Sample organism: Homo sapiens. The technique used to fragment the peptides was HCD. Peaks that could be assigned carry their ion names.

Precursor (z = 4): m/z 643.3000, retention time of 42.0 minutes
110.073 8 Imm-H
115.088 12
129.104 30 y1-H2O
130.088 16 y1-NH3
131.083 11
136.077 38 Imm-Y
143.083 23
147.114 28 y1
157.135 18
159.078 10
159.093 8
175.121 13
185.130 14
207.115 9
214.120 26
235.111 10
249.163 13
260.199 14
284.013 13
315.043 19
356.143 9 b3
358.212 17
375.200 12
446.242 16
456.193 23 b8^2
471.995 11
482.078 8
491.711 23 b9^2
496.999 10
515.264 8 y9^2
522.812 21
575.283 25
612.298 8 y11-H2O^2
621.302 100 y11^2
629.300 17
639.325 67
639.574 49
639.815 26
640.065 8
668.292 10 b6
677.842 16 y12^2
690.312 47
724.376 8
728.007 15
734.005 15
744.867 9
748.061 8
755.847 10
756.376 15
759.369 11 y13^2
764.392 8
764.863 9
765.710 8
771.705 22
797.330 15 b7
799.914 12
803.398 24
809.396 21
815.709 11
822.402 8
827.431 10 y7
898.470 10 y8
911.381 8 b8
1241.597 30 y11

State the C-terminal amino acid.
Lysine, K.

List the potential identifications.
M(ox)AHPSQENAAYLPDMAEHDVTVK (99%)

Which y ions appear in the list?
y1, y7, y8, y9, y11, y12 and y13.

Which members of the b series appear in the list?
b3, b6, b7, b8 and b9.

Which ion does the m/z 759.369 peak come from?
Peak m/z 759.369 -> y13^2: the last 13 residues (YLPDMAEHDVTVK), charge 2+.

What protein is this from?
Xaa-Arg dipeptidase (PM20D2, Q8IYS1), residues 187 to 209.